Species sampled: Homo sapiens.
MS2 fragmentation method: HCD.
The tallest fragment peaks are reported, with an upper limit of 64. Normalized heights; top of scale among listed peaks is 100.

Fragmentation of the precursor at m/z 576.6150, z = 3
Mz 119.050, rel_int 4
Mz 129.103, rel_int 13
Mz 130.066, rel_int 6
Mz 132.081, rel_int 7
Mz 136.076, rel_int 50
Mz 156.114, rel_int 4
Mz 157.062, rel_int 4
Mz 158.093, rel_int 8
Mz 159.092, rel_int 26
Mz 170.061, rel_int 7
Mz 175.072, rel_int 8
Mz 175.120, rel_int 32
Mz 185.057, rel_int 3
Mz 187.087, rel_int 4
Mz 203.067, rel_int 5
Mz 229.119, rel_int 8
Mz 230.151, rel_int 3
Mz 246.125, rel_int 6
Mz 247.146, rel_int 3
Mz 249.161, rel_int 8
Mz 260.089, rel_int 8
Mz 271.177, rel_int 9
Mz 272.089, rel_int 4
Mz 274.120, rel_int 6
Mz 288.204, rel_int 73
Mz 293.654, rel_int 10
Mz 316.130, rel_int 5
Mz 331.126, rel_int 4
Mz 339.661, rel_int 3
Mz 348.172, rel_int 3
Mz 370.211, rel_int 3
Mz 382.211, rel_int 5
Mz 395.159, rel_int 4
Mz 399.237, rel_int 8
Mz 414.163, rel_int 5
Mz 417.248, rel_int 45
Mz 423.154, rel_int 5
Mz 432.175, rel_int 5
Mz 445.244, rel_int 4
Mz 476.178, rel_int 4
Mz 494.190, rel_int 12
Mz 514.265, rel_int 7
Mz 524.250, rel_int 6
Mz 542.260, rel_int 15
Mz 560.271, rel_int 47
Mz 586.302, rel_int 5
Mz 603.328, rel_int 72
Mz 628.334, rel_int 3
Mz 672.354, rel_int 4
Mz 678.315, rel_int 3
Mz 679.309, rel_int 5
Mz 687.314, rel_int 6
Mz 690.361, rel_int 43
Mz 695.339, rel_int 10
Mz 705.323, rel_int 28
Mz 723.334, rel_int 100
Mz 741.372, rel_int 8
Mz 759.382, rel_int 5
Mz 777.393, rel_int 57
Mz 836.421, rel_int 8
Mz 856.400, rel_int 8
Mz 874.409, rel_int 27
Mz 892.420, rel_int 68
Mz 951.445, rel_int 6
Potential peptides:
1. KTASGDYIDSSWELR	near certain
Elemental formula: C75H114N20O27
Monoisotopic mass: 1726.8162 Da
Intensity explained: 85%
Cleavages seen: 11 of 14
Protein match: Fermitin family homolog 3 (FERMT3, Q86UX7)
Location: 5-19
Order taken from the database: K1-T2, A3-G5
Fragment matches:
Mz 119.050, rel_int 4, label ?
Mz 129.103, rel_int 13, label ?
Mz 130.066, rel_int 6, label ?
Mz 132.081, rel_int 7, label ?
Mz 136.076, rel_int 50, label imm Y
Mz 156.114, rel_int 4, label ?
Mz 157.062, rel_int 4, label SS-H2O internal
Mz 158.093, rel_int 8, label y1-NH3
Mz 159.092, rel_int 26, label imm W
Mz 170.061, rel_int 7, label ?
Mz 175.072, rel_int 8, label SS internal
Mz 175.120, rel_int 32, label y1
Mz 185.057, rel_int 3, label DS-H2O internal
Mz 187.087, rel_int 4, label ?
Mz 203.067, rel_int 5, label DS internal
Mz 229.119, rel_int 8, label ID internal
Mz 230.151, rel_int 3, label b2
Mz 246.125, rel_int 6, label SW-CO internal
Mz 247.146, rel_int 3, label ?
Mz 249.161, rel_int 8, label ?
Mz 260.089, rel_int 8, label SGD internal
Mz 271.177, rel_int 9, label y2-NH3
Mz 272.089, rel_int 4, label ?
Mz 274.120, rel_int 6, label SW internal
Mz 288.204, rel_int 73, label y2
Mz 293.654, rel_int 10, label y4-NH3 2+
Mz 316.130, rel_int 5, label WE internal
Mz 331.126, rel_int 4, label ASGD internal
Mz 339.661, rel_int 3, label ?
Mz 348.172, rel_int 3, label ?
Mz 370.211, rel_int 3, label b4-H2O
Mz 382.211, rel_int 5, label ?
Mz 395.159, rel_int 4, label ?
Mz 399.237, rel_int 8, label y3-H2O
Mz 414.163, rel_int 5, label ?
Mz 417.248, rel_int 45, label y3
Mz 423.154, rel_int 5, label SGDY internal
Mz 432.175, rel_int 5, label ?
Mz 445.244, rel_int 4, label b5
Mz 476.178, rel_int 4, label DSSW internal
Mz 494.190, rel_int 12, label ?
Mz 514.265, rel_int 7, label ?
Mz 524.250, rel_int 6, label ?
Mz 542.260, rel_int 15, label b6-H2O
Mz 560.271, rel_int 47, label b6
Mz 586.302, rel_int 5, label y4-NH3
Mz 603.328, rel_int 72, label y4
Mz 628.334, rel_int 3, label ?
Mz 672.354, rel_int 4, label y5-H2O
Mz 678.315, rel_int 3, label ?
Mz 679.309, rel_int 5, label ?
Mz 687.314, rel_int 6, label ?
Mz 690.361, rel_int 43, label y5
Mz 695.339, rel_int 10, label a7
Mz 705.323, rel_int 28, label b7-H2O
Mz 723.334, rel_int 100, label b7
Mz 741.372, rel_int 8, label ?
Mz 759.382, rel_int 5, label y6-H2O
Mz 777.393, rel_int 57, label y6
Mz 836.421, rel_int 8, label b8
Mz 856.400, rel_int 8, label ?
Mz 874.409, rel_int 27, label y7-H2O
Mz 892.420, rel_int 68, label y7
Mz 951.445, rel_int 6, label b9